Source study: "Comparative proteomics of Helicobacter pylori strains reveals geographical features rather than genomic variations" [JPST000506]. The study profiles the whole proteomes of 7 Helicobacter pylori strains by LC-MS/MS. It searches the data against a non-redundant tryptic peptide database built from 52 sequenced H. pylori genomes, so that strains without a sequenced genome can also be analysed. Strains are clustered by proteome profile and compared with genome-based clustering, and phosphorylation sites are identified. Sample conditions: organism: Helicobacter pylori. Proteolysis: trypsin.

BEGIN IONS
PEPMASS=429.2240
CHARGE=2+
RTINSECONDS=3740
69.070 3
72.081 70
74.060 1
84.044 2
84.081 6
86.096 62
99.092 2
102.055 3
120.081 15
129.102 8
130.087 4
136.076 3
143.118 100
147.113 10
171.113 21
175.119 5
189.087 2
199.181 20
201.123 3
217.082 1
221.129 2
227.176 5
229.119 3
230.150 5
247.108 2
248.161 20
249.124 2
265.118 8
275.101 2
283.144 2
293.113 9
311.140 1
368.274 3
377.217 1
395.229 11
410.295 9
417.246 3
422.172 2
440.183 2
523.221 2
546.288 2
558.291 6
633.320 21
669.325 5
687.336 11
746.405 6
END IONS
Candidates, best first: {"AVEYFTK": "99%"}
Chemical formula: C41H60N8O12
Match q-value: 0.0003
Source protein: Putative beta-lactamase HcpC (hcpC, O25728)
Protein positions: 156-162
Taxon: Helicobacter pylori
Measured neutral mass: 856.433 Da
Order not fixed by the main ion series: A1-V2
Annotation: 72.081 is V immonium; 74.060 is T immonium; 84.044 is E-H2O immonium; 84.081 is K-NH3 immonium; 102.055 is E immonium; 120.081 is F immonium; 129.102 is y_1-H2O; 130.087 is y_1-NH3; 136.076 is Y immonium; 143.118 is a_2; 147.113 is y_1; 171.113 is b_2; 201.123 is int. VE-CO; 221.129 is int. FT-CO; 229.119 is int. VE; 230.150 is y_2-H2O; 248.161 is y_2; 249.124 is int. FT; 265.118 is int. EY-CO; 275.101 is int. EY-H2O; 283.144 is int. YF-CO; 293.113 is int. EY; 311.140 is int. YF; 377.217 is y_3-H2O; 395.229 is y_3; 422.172 is int. EYF-H2O; 440.183 is int. EYF; 558.291 is y_4; 669.325 is y_5-H2O; 687.336 is y_5